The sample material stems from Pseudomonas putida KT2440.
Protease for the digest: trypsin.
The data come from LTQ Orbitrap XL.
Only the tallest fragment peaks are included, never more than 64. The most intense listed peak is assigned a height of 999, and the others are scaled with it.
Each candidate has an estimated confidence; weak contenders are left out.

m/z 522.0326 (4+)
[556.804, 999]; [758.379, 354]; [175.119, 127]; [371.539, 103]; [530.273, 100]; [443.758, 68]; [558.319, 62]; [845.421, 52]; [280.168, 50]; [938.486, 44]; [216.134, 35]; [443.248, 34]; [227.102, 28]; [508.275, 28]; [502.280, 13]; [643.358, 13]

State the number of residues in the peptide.
A total of 17 residues.

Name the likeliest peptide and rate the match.
IRMEIDSKPEVLDRLDR
Confidence: 0.99

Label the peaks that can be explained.
y1 175.119, y4^2 280.168, y7^2 443.758, y8^2 508.275, y9^2 556.804, y9^3 371.539, y11^3 443.248, b4 530.273, b5 643.358, b6 758.379, b7 845.421, a4 502.280, int. SK 216.134, int. PE 227.102

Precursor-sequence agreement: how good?
Theory gives m/z 522.0335; the error is then -1.7 ppm.